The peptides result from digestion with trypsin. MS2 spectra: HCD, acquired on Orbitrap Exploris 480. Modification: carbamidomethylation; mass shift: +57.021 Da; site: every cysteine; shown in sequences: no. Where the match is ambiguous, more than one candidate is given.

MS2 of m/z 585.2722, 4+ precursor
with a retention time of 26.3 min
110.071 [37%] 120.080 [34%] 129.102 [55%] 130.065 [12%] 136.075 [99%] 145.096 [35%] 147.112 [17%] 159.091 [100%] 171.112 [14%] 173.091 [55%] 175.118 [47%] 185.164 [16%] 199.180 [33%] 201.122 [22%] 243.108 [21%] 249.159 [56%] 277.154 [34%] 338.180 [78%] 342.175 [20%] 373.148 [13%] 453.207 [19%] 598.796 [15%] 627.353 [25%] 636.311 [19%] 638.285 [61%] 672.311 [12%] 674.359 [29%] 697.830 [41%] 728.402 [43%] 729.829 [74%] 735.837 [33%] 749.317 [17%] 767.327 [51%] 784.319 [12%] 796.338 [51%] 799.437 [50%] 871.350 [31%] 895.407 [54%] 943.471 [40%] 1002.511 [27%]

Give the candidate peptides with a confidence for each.
* VYRPSAWAAHGM(ox)DIEGQDYR 99%

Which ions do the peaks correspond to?
y1 (175.118); y2 (338.180); y3 (453.207); y5 (638.285); y6 (767.327); b6 (674.359); b9 (1002.511); b11^2+ (598.796); b12^2+ (672.311); b13^2+ (729.829); y6-H2O (749.317); H immonium (110.071); Y immonium (136.075); W immonium (159.091)

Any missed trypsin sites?
No missed cleavages.

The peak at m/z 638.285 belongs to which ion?
The peak at m/z 638.285 is the ion y5, which here means the last 5 residues (GQDYR), charge 1+.

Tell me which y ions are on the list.
y1, y2, y3, y5 and y6.